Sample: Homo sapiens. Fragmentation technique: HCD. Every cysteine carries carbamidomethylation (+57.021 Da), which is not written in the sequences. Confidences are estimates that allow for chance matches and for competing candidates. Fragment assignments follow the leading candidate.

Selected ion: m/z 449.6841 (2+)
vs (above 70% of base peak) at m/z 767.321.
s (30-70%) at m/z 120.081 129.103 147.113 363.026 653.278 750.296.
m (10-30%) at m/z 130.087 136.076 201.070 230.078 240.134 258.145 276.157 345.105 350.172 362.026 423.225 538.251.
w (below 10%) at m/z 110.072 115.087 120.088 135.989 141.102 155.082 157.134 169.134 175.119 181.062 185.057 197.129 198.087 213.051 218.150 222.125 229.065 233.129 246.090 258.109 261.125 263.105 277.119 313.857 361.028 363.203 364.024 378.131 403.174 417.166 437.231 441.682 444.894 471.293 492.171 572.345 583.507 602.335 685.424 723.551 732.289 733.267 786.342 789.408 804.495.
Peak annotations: 147.11 is y1 +K | 276.16 is y2 +E | 423.23 is y3 +F | 538.25 is y4 +D | 653.28 is y5 +D | 767.32 is y6 +N | 246.09 is b2 +MN | 129.10 is y1-H2O | 130.09 is y1-NH3 | 258.15 is y2-H2O | 750.30 is y6-NH3 | 229.07 is b2-NH3 | 230.08 is int(ND) | 263.11 is int(DF) | 277.12 is int(FE) | 345.11 is int(NDD) | 378.13 is int(DDF) | 492.17 is int(NDDF) | 120.08 is Imm-F
Peptide: MNDDFEK
Confidence: confident
Chemical formula: C37H55N9O15S
Calculated mass: 897.3538 Da
Mass error: -0.2 ppm
Intensity explained: 65%
Backbone bonds with an ion: 6 of 6
Protein: Protein kinase C and casein kinase substrate in neurons protein 2 (PACSIN2, Q9UNF0)
Order taken from the database: none